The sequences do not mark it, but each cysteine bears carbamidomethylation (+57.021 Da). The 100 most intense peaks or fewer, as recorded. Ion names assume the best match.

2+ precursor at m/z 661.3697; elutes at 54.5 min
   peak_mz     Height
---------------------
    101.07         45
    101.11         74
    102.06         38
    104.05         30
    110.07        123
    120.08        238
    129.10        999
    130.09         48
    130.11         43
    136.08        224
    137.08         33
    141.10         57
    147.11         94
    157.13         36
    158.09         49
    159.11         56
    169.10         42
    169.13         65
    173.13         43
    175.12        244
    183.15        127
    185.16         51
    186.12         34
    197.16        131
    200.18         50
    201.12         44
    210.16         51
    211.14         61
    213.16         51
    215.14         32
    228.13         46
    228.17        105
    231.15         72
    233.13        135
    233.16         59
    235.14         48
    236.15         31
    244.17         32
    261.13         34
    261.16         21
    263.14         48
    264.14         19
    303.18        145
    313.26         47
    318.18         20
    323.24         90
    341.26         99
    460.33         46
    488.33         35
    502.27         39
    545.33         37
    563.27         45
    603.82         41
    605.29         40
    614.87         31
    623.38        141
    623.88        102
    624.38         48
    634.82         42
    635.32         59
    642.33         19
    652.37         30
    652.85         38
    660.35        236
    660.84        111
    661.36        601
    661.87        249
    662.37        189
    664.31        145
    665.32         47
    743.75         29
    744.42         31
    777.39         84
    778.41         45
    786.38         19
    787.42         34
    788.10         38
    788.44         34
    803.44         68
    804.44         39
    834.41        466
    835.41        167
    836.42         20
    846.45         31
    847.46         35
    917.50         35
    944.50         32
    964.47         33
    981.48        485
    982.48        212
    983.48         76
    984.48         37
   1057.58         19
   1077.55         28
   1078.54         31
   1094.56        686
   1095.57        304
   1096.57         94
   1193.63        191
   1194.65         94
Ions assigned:
175.12: y(1)
303.18: y(2)
563.27: y(4)
664.31: y(5)
777.39: y(6)
834.41: y(7)
981.48: y(8)
1094.56: y(9)
1193.63: y(10)
228.17: b(2)
341.26: b(3)
488.33: b(4)
158.09: y(1)-NH3
210.16: b(2)-H2O
211.14: b(2)-NH3
323.24: b(3)-H2O
101.11: a(1)
200.18: a(2)
313.26: a(3)
460.33: a(4)
652.37: parent-H2O^2
652.85: parent-NH3^2
661.36: parent^2
185.16: int. VL-CO
213.16: int. VL
215.14: int. LT
318.18: int. LFG
101.07: Q immonium
102.06: E immonium
104.05: M immonium
120.08: F immonium
661.87: parent^2 isotope
662.37: parent^2 2nd isotope
835.41: y(7) isotope
836.42: y(7) 2nd isotope
982.48: y(8) isotope
983.48: y(8) 2nd isotope
984.48: y(8) 3rd isotope
1095.57: y(9) isotope
1096.57: y(9) 2nd isotope
Call: KVLFGLTMEQR
Confidence in the match: 99%
Modified residues: none
Error: +1.9 ppm
Matched intensity: 56%
Cleavages seen: 9 of 10
Taxon: Nasonia vitripennis
Observed mass: 1320.725 Da

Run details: The sample was sourced from Nasonia vitripennis. Digestion was done with trypsin. Data were collected on Q Exactive HF.